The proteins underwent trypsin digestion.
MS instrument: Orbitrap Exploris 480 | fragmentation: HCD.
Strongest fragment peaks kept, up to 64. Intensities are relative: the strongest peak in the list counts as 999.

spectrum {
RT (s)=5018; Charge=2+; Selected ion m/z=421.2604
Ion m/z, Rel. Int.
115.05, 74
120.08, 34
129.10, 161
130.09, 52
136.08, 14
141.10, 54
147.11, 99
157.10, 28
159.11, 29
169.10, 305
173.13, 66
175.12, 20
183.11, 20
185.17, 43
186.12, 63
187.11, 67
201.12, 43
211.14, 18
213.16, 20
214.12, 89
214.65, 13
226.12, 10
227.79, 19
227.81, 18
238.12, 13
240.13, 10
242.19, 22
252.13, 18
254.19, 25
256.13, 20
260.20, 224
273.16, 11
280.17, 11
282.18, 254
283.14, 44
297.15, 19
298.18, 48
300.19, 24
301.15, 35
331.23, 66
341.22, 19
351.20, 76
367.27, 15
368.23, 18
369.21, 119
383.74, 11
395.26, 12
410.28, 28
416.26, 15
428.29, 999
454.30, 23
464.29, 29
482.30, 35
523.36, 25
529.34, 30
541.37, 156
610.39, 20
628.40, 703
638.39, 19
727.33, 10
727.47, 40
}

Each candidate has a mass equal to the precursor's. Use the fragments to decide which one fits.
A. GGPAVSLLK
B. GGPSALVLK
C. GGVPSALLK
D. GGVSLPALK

D, namely GGVSLPALK.

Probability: 99%
Explained peaks:
115.05: b2
129.10: y1-H2O
130.09: y1-NH3
141.10: internal PA-CO
147.11: y1
157.10: internal GV
159.11: internal VS-CO
169.10: internal PA
173.13: internal SL-CO
183.11: internal SL-H2O
186.12: a3
187.11: internal VS
201.12: internal SL
211.14: internal LP
214.12: b3
214.65: y4++
242.19: y2-H2O
260.20: y2
273.16: a4
280.17: internal SLP-H2O
282.18: internal LPA
283.14: b4-H2O
298.18: internal SLP
300.19: internal VSL
301.15: b4
331.23: y3
369.21: internal SLPA
383.74: y8-H2O++
395.26: internal LPAL
410.28: y4-H2O
428.29: y4
541.37: y5
610.39: y6-H2O
628.40: y6
727.47: y7